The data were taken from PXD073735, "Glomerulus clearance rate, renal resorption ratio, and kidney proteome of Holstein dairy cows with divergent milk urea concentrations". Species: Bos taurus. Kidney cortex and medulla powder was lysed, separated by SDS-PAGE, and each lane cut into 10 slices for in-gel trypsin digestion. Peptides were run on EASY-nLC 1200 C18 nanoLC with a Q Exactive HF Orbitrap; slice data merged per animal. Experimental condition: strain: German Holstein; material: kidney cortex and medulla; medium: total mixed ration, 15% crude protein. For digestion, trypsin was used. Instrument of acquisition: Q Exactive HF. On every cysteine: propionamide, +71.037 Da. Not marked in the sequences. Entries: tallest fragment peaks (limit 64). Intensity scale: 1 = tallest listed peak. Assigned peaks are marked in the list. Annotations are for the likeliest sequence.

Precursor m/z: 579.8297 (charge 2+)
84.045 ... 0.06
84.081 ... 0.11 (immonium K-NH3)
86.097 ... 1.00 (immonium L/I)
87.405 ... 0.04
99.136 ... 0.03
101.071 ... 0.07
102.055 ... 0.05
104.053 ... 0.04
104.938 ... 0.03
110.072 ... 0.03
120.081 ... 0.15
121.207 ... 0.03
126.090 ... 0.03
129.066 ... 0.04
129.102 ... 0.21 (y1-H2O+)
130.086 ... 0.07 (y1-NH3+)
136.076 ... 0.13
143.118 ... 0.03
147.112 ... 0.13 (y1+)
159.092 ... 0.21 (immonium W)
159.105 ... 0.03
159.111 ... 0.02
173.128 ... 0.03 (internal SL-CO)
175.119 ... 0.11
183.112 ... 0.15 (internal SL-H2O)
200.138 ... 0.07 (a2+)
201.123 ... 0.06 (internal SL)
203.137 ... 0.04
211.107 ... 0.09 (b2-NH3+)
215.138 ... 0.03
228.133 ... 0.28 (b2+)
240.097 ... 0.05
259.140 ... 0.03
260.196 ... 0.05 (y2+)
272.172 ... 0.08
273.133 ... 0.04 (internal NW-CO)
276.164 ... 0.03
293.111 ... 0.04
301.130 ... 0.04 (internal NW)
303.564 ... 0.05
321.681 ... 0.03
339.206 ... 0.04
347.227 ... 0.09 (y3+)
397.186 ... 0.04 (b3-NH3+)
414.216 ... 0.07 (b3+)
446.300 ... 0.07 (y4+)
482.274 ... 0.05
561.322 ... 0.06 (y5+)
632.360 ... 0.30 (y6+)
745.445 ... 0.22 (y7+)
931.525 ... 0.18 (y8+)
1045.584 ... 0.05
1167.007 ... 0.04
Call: INWLADVSLK (0.99)
Modifications: none
Elemental formula: C54H87N13O15
Monoisotopic mass: 1157.6445 Da
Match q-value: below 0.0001
Observed mass: 1157.645 Da